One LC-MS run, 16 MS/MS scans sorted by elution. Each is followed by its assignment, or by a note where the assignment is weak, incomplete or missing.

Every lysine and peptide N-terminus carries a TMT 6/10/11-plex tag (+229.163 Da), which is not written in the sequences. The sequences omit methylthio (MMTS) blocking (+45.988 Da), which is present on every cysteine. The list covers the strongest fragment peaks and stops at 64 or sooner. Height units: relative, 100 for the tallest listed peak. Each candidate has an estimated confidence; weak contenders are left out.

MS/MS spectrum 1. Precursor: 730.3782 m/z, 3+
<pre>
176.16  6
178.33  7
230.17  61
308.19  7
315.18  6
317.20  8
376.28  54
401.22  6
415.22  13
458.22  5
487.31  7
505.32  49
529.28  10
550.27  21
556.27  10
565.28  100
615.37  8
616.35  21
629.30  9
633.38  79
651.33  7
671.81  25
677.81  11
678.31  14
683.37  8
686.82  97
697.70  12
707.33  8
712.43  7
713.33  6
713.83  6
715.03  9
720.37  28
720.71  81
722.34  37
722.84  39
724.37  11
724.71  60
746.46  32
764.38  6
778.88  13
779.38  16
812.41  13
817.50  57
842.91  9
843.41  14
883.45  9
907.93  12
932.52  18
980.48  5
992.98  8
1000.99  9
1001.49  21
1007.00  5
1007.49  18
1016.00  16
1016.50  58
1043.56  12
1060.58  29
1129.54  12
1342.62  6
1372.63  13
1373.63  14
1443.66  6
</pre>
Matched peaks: 565.28: b9(2+), 686.82: b11(2+), 633.38: y3, 230.17: tag ion, 724.71: parent-NH3(3+), 817.50: y5, 376.28: y1, 505.32: y2, 722.84: b12(2+) M+1, 722.34: b12(2+), 746.46: y4, 1060.58: y7, 616.35: y3-NH3, 932.52: y6, 779.38: b13(2+) M+1, 1373.63: b11 M+1, 678.31: b11-H2O(2+) M+1, 843.41: b14(2+) M+1, 778.88: b13(2+), 812.41: b6-NH3, 1372.63: b11, 415.22: b6(2+), 1129.54: b9, 1043.56: y7-NH3, 677.81: b11-H2O(2+), 724.37: parent-H2O(3+), 556.27: b9-H2O(2+), 629.30: b10(2+), 842.91: b14(2+), 883.45: b7-NH3, 317.20: b1, 615.37: y3-H2O, 683.37: b5-NH3, 487.31: y2-H2O, 308.19: y3-H2O(2+), 713.83: b12-NH3(2+), 315.18: b4(2+), 1443.66: b12, 713.33: b12-H2O(2+)
ID: SSS[Dehydrated]RAEANDQDAIQEK (prob. 0.40) / SS[Dehydrated]SRAEANDQDAIQEK (prob. 0.40)

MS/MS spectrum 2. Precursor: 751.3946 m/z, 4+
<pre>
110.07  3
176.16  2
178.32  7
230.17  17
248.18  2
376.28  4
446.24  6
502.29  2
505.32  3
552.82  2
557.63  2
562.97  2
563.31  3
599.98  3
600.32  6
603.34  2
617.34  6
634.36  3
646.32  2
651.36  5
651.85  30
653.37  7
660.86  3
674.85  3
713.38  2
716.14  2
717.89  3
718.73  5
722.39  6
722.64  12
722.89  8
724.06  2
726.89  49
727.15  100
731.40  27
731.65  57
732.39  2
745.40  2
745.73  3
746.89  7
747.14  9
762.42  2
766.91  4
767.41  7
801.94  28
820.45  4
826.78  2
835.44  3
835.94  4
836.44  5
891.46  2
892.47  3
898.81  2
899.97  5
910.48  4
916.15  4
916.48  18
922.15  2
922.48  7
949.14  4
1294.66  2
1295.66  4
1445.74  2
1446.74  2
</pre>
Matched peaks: 801.94: y10(2+), 230.17: tag ion, 747.14: parent-NH3(4+) M+1, 746.89: parent-NH3(4+), 653.37: y7(2+), 446.24: b2, 836.44: y11-H3PO4(2+), 651.36: b8-H3PO4(2+), 376.28: y1, 717.89: y8(2+), 505.32: y2, 892.47: y5 M+1, 634.36: y3, 762.42: y4, 891.46: y5, 745.40: y4-NH3
ID: TDAQKTES[Phospho]PAEGKEQEEK with an M+1 precursor (prob. 0.90) / TDAQ[Deamidated]KT[Phospho]ESPAEGKEQEEK (prob. 0.05)
Molecular formula: C113[13C]16H214N27[15N]4O47P
Bonds covered: 9 of 17

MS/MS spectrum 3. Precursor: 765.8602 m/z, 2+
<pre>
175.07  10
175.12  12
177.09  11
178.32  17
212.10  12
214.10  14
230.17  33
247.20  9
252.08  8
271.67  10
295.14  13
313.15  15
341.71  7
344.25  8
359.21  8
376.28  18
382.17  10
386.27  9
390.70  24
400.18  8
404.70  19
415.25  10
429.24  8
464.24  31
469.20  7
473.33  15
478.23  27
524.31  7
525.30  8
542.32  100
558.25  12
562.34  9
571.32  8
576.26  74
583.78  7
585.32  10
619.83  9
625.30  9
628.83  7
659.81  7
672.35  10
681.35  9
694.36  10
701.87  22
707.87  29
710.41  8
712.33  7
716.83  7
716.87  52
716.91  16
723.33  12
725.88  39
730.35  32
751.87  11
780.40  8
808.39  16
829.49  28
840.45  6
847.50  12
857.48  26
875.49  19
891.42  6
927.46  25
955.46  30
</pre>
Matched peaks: 542.32: b3-H3PO4, 576.26: y7, 716.87: parent-H3PO4(2+), 230.17: tag ion, 955.46: b6, 478.23: b6(2+), 857.48: b6-H3PO4, 927.46: a6, 808.39: b5, 313.15: int PGGT, 558.25: y7-H2O, 723.33: y8, 212.10: int PGG, 177.09: y2, 585.32: b10-H3PO4(2+), 672.35: b12-H3PO4(2+), 175.07: int SS, 386.27: b1, 625.30: b10-H2O(2+), 429.24: b6-H3PO4(2+), 780.40: a5, 710.41: b5-H3PO4, 400.18: int PGGTS, 583.78: b9(2+), 628.83: b11-H3PO4(2+), 712.33: b12-H2O(2+), 891.42: y10
ID: RSS[Phospho]PAFPGGTSSA (prob. 0.80) / RS[Phospho]SPAFPGGTSSA (prob. 0.15)

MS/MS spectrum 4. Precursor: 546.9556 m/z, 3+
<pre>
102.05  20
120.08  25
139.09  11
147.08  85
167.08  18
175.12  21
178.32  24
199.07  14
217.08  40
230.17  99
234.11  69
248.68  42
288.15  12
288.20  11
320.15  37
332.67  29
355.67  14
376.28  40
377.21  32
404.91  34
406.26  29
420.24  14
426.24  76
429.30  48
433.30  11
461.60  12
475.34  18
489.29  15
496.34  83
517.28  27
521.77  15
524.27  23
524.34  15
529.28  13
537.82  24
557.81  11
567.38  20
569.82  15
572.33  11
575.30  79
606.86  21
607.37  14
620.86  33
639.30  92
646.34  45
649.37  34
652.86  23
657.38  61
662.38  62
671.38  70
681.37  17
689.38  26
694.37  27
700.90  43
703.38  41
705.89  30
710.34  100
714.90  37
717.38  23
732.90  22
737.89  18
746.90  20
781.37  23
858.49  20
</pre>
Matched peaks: 710.34: b4, 230.17: tag ion, 639.30: b3, 147.08: y1, 575.30: b3-CH4SO, 234.11: y2, 646.34: b4-CH4SO, 703.38: b9(2+), 217.08: y2-NH3, 377.21: b1, 694.37: b9-H2O(2+), 120.08: imm. F, 717.38: b5-CH4SO, 781.37: b5, 524.27: b2, 652.86: b8(2+), 746.90: b10(2+), 858.49: y6, 737.89: b10-H2O(2+), 524.34: int KS[Dehydrated]P, 569.82: b6(2+)
ID: M[Oxidation]FDAAKS[Dehydrated]PTSQ (prob. 0.80) / M[Oxidation]FDAAKSPT[Dehydrated]SQ (prob. 0.05)

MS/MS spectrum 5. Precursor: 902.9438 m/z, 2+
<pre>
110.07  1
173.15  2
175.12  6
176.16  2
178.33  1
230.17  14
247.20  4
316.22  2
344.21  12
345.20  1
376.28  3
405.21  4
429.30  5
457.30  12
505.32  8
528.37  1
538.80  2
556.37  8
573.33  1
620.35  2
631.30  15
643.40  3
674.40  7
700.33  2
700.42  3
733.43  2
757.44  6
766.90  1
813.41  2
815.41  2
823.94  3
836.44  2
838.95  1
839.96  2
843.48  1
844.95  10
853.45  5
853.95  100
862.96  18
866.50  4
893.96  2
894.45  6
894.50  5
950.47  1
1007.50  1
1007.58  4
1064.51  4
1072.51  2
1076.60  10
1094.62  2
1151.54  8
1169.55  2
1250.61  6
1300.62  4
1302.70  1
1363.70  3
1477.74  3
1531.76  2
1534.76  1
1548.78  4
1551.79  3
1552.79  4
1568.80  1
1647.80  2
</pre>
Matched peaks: 853.95: parent-H3PO4(2+), 230.17: tag ion, 344.21: b1, 457.30: b2, 1076.60: b9-H2O, 1151.54: y11-H3PO4, 556.37: b3, 175.12: y1, 1250.61: y12-H3PO4, 757.44: b6, 429.30: a2, 894.50: b7, 866.50: a7, 1064.51: y10-H3PO4, 1007.58: b8, 1363.70: y13-H3PO4, 643.40: b4, 700.42: b5, 316.22: a1, 1094.62: b9, 700.33: y6-H3PO4, 813.41: y7-H3PO4, 538.80: b9-H2O(2+), 110.07: imm. H, 766.90: b13-H3PO4(2+), 528.37: a3, 1302.70: b11-H2O, 950.47: y8-H3PO4, 1007.50: y9-H3PO4
ID: NLVSGGHLSPQ[Deamidated]T[Phospho]ER (prob. 0.90)
Molecular formula: C70[13C]4H123N21[15N]O28P
Precursor mass error: +0.6 ppm
Bonds covered: 10 of 13

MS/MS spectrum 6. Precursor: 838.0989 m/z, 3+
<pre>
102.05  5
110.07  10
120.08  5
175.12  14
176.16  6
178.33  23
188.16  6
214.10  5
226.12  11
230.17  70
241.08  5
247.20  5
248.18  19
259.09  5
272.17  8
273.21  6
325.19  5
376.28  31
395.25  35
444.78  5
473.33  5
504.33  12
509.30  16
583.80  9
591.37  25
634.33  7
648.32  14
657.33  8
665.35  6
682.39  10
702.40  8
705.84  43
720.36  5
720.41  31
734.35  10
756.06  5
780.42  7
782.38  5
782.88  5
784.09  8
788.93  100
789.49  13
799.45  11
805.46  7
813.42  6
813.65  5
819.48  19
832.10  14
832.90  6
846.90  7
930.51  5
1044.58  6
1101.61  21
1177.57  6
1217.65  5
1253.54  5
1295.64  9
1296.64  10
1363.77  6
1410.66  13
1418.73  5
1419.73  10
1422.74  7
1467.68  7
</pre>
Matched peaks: 230.17: tag ion, 705.84: b8(2+), 395.25: b3(2+), 720.41: y4, 376.28: y1, 591.37: y3, 1101.61: y8, 819.48: y5, 509.30: b5(2+), 648.32: b7(2+), 789.49: b3, 1410.66: b8, 504.33: y2, 226.12: int PQ, 734.35: b9(2+), 1296.64: b7 M+1, 583.80: b6(2+), 1295.64: b7, 702.40: y4-H2O, 846.90: b11(2+), 1467.68: b9, 1044.58: y7, 782.88: b10(2+), 930.51: y6-NH3, 102.05: imm. E, 325.19: int PQV, 444.78: b4(2+)
ID: KSDVECEN[Deamidated]GPQVESQK with an M+1 precursor (prob. 0.90)
Molecular formula: C96[13C]12H178N23[15N]3O37S2
Bonds covered: 13 of 15

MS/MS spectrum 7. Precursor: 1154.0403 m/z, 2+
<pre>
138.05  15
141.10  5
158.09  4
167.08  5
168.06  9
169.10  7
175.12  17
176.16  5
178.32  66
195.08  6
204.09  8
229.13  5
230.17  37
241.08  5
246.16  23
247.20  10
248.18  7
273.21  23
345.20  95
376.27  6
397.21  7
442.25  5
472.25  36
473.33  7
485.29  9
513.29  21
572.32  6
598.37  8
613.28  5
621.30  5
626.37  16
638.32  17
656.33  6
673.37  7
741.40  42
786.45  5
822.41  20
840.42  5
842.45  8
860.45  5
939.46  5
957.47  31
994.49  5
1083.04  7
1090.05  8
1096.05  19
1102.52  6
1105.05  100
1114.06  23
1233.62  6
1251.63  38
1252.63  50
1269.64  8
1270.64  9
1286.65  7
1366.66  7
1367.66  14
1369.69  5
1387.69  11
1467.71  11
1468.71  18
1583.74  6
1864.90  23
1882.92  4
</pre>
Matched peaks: 345.20: b1, 1252.63: y13-H2O M+1, 741.40: b5, 1251.63: y13-H2O, 230.17: tag ion, 472.25: y4, 246.16: y2, 513.29: b3, 822.41: y8-H2O, 1468.71: y15-H3PO4 M+1, 175.12: y1, 638.32: y6-H2O, 626.37: b4, 1367.66: y14-H2O M+1, 1467.71: y15-H3PO4, 1270.64: y13 M+1, 485.29: a3, 598.37: a4, 1269.64: y13, 1366.66: y14-H2O, 169.10: int PA, 397.21: int PALD, 656.33: y6, 442.25: b2, 141.10: int PA-CO, 840.42: y8, 994.49: y10-H2O, 939.46: b7-H3PO4, 229.13: y2-NH3, 158.09: y1-NH3
ID: DPALDT[Phospho]N[Deamidated]GSLATPSPSPEAR with an M+1 precursor (prob. 0.85)
Molecular formula: C91[13C]4H154N24[15N]O39P
Bonds covered: 11 of 19

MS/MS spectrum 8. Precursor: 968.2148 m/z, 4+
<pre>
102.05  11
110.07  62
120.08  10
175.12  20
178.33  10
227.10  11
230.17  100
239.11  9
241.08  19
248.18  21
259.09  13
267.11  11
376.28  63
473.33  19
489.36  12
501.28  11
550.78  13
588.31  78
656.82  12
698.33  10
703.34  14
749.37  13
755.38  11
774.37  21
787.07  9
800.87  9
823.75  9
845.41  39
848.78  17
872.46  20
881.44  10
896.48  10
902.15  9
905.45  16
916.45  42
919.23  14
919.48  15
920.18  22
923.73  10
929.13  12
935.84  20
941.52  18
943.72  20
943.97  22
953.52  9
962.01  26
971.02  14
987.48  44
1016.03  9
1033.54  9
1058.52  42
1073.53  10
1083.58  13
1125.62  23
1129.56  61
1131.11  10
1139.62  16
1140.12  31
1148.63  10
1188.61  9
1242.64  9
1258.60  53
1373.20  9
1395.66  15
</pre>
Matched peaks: 230.17: tag ion, 588.31: y6, 110.07: imm. H, 1129.56: y13, 1258.60: y14, 987.48: y11, 916.45: y10, 1058.52: y12, 845.41: y9, 774.37: y8, 175.12: y1, 1395.66: y15, 703.34: y7, 102.05: imm. E, 501.28: y5, 267.11: int HE, 698.33: y15(2+), 239.11: int HE-CO
ID: S[Phospho]PLRTSLASLRSEQSNGS[Phospho]VLHEAAAAAADSPAGTR with an M+2 precursor (prob. 0.20) / S[Phospho]PLRTSLASLRS[Phospho]EQSNGSVLHEAAAAAADSPAGTR with an M+2 precursor (prob. 0.15) / S[Phospho]PLRTSLASLRSEQS[Phospho]NGSVLHEAAAAAADSPAGTR with an M+2 precursor (prob. 0.15) / S[Phospho]PLRTS[Phospho]LASLRSEQSNGSVLHEAAAAAADSPAGTR with an M+2 precursor (prob. 0.10)

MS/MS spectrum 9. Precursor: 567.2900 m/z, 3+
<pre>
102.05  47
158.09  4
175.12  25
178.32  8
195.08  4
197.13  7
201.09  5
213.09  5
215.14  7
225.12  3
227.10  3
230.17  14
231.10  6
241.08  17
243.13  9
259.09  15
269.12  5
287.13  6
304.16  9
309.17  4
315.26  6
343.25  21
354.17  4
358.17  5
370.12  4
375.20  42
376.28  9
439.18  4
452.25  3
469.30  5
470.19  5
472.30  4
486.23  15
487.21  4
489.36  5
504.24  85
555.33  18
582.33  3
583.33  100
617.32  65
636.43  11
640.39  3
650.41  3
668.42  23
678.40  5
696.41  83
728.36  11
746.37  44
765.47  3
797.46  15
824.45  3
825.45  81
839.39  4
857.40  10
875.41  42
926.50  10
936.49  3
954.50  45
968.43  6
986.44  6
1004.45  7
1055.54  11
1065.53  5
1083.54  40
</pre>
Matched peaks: 583.33: b3, 504.24: y4, 696.41: b4, 825.45: b5, 617.32: y5, 102.05: imm. E, 954.50: b6, 746.37: y6, 875.41: y7, 375.20: y3, 1083.54: b7, 175.12: y1, 668.42: a4, 343.25: b1, 555.33: a3, 241.08: int EE[Dehydrated], 259.09: int EE, 486.23: y4-H2O, 797.46: a5, 230.17: tag ion, 728.36: y6-H2O, 1055.54: a7, 857.40: y7-H2O, 926.50: a6, 243.13: int LE, 304.16: y2, 215.14: int LE-CO, 1004.45: y8, 197.13: int E[Dehydrated]L-CO, 287.13: y2-NH3, 986.44: y8-H2O, 315.26: a1, 231.10: int EE-CO, 213.09: int EE[Dehydrated]-CO, 358.17: y3-NH3, 1065.53: b7-H2O, 201.09: int EA, 678.40: b4-H2O, 158.09: y1-NH3, 487.21: y4-NH3, 472.30: b2, 309.17: y5(2+), 354.17: int EE[Dehydrated]L, 936.49: b6-H2O, 225.12: int E[Dehydrated]L
ID: IEE[Dehydrated]LEEEIEAER (prob. 0.45) / IEE[Dehydrated]LEEELEAER (prob. 0.45)

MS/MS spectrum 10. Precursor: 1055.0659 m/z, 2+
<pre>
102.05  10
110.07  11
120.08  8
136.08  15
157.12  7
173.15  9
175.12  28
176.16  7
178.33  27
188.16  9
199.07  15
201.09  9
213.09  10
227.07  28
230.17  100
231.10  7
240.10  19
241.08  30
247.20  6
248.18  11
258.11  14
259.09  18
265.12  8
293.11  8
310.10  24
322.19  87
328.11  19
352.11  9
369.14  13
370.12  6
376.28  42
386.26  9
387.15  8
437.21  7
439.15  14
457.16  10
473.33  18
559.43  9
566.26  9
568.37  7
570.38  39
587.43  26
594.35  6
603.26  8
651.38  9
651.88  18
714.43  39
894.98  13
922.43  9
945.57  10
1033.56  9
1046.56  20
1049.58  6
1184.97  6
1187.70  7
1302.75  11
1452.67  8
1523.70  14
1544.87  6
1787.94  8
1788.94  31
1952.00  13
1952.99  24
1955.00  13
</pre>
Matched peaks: 230.17: tag ion, 322.19: y2, 175.12: y1, 587.43: b1, 1046.56: parent-NH3(2+), 102.05: imm. E, 945.57: b5, 566.26: y4, 651.38: b8(2+), 559.43: a1, 922.43: y7, 1787.94: b12, 120.08: imm. F, 1187.70: b7, 437.21: y3, 594.35: b7(2+)
ID: KAGTQ[Deamidated]IENIEEDFR (prob. 0.95)
Molecular formula: C86[13C]8H151N21[15N]2O31
Precursor mass error: +0.8 ppm
Bonds covered: 8 of 13

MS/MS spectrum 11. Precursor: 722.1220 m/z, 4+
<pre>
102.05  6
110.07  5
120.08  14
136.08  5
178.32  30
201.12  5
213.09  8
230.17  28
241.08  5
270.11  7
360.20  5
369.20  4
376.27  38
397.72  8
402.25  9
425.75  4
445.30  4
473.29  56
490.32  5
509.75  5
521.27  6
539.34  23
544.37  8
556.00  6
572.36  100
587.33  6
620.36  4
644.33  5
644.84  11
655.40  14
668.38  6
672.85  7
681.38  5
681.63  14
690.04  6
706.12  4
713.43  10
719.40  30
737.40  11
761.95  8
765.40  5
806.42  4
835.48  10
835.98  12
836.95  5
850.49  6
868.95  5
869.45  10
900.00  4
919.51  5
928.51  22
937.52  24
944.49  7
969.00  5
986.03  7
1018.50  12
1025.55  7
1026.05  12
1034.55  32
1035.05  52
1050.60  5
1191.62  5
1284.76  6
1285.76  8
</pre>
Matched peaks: 572.36: b4, 473.29: b3, 1035.05: y14-H3PO4(2+) M+1, 376.27: y1, 1034.55: y14-H3PO4(2+), 719.40: b5, 230.17: tag ion, 937.52: y6-H3PO4, 539.34: y2, 928.51: y12-H3PO4(2+), 655.40: b5-CH4SO, 120.08: imm. F, 835.98: y10-H3PO4(2+) M+1, 1026.05: b15(2+) M+1, 737.40: y4-H3PO4, 869.45: b12(2+) M+1, 835.48: y10-H3PO4(2+), 402.25: b2, 213.09: int PD, 761.95: y9-H3PO4(2+), 544.37: a4, 1025.55: b15(2+), 986.03: y13-H3PO4(2+), 270.11: int PDG, 850.49: y5-H3PO4, 668.38: y3, 102.05: imm. E, 868.95: b12(2+), 1050.60: y7-H3PO4, 136.08: imm. Y, 969.00: b14(2+), 201.12: int IS, 425.75: y5-H3PO4(2+), 445.30: a3, 620.36: int FKD, 900.00: y11-H3PO4(2+), 369.20: y4-H3PO4(2+)
ID: ATAVM[Oxidation]PDGQ[Deamidated]FKDISLS[Phospho]EYK with an M+1 precursor (prob. 0.90)
Molecular formula: C117[13C]12H206N24[15N]3O42PS
Bonds covered: 10 of 18

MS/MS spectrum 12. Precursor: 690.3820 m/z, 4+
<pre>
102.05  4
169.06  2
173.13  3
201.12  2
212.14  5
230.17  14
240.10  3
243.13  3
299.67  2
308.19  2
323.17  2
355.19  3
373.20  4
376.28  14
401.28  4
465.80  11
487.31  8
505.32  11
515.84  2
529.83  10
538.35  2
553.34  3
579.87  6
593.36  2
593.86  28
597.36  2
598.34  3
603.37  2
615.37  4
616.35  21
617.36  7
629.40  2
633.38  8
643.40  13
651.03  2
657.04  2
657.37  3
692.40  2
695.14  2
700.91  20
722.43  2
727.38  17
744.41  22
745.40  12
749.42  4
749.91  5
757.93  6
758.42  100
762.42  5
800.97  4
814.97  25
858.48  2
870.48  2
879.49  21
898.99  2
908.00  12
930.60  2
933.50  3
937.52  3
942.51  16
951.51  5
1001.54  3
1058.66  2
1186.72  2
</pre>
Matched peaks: no ion series assigned
ID: unknown

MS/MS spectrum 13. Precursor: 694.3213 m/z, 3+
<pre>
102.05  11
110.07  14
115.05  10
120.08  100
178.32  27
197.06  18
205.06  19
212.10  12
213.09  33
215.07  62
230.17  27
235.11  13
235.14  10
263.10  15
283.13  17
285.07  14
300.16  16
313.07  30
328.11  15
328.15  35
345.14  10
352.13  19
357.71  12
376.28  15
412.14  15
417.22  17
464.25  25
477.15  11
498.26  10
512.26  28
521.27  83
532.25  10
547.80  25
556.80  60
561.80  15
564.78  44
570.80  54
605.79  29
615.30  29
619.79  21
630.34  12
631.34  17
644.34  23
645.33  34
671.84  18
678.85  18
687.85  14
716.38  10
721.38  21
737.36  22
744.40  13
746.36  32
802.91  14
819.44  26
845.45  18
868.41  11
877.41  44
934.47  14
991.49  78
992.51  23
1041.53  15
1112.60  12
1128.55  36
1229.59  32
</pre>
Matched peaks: no ion series assigned
ID: no confident match

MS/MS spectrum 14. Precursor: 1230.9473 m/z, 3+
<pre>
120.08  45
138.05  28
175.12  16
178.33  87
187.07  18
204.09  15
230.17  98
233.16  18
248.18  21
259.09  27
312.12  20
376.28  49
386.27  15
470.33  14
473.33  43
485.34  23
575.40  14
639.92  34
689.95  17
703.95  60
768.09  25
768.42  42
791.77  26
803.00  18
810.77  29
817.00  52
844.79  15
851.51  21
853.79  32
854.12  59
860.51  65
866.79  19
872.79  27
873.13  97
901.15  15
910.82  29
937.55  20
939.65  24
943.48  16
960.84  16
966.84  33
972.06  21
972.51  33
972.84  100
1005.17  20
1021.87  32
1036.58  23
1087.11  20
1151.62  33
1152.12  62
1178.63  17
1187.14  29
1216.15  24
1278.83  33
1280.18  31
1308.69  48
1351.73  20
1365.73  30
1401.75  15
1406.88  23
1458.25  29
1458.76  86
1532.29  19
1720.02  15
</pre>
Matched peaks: 230.17: tag ion, 860.51: b11(2+), 1152.12: b17-H3PO4(2+) M+1, 703.95: b8(2+), 817.00: b10(2+), 120.08: imm. F, 639.92: b7(2+), 1278.83: b7, 1151.62: b17-H3PO4(2+), 1187.14: b18-H3PO4(2+), 939.65: b4, 1406.88: b8, 1036.58: b15-H3PO4(2+), 485.34: b2, 972.06: b14-H3PO4(2+), 851.51: b11-H2O(2+), 937.55: b13(2+), 1087.11: b16-H3PO4(2+), 386.27: b1, 1720.02: b11, 575.40: b6(2+), 470.33: b4(2+)
ID: RVPKPIEQPESPGS[Phospho]ETEAGQGLADFLEEAA (prob. 0.90)
Molecular formula: C152[13C]8H255N38[15N]2O57P
Precursor mass error: -0.8 ppm
Bonds covered: 9 of 29
Specificity: one end was not made by the enzyme

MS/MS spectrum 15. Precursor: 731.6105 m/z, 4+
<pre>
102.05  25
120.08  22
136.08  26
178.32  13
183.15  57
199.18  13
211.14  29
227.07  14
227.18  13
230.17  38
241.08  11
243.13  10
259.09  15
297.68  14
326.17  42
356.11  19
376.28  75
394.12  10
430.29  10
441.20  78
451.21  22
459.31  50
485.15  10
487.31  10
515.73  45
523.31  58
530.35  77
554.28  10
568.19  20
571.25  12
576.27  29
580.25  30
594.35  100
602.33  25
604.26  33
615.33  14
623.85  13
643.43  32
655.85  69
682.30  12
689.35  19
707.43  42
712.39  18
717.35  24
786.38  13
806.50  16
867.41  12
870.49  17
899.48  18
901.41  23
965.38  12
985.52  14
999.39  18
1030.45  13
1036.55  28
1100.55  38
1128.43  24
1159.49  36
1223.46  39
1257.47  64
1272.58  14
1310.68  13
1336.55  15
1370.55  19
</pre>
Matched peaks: 594.35: y3, 441.20: int PIDD, 530.35: y3-CH4SO, 376.28: y1, 655.85: y9(2+), 523.31: y2, 459.31: a3, 707.43: y4, 326.17: int PID, 1100.55: y7, 230.17: tag ion, 604.26: int PIDDY, 643.43: y4-CH4SO, 1036.55: y7-CH4SO, 136.08: imm. Y, 102.05: imm. E, 602.33: b4, 717.35: int PIDDYL, 712.39: y10(2+), 870.49: y5, 806.50: y5-CH4SO, 297.68: y3(2+), 985.52: y6, 623.85: y9-CH4SO(2+), 1310.68: y9, 487.31: b3, 430.29: b2, 394.12: int DDY
ID: SLGDMS[Phospho]DEELLLPIDDYLAM[Oxidation]K with an M+1 precursor (prob. 0.99)
Molecular formula: C119[13C]8H207N24[15N]2O45PS2
Bonds covered: 12 of 20

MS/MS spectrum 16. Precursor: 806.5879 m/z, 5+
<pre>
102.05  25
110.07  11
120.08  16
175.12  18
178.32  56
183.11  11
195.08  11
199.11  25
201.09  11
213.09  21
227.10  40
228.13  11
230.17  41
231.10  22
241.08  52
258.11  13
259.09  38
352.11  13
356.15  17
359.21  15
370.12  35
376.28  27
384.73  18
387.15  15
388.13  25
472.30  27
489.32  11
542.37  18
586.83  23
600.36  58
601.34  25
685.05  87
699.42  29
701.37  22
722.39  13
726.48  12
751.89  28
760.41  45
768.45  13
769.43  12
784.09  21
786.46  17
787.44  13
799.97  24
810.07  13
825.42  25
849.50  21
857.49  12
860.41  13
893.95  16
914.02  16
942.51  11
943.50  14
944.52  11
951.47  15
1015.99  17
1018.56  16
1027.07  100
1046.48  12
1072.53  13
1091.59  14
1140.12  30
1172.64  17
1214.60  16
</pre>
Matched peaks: 230.17: tag ion, 376.28: y1, 102.05: imm. E, 799.97: y9(2+), 849.50: y10(2+), 542.37: y5(2+), 914.02: y11(2+), 726.48: y4
ID: S[Phospho]DEETEQVEEEAQEEEEVQEEEKPRPK with an M+2 precursor (prob. 0.35) / SDEET[Phospho]EQVEEEAQEEEEVQEEEKPRPK with an M+2 precursor (prob. 0.25)

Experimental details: Organism(s): Mus musculus. The sample: strain: C57BL/6J; material: quadriceps muscle; extract: TiO2 phosphopeptide enrichment (acetyl-lysine flow-through); sex: female; mixed groups: young, aged, aged + Corylin, pooled reference. Protein digestion was performed with trypsin. Measured on Orbitrap Fusion Lumos.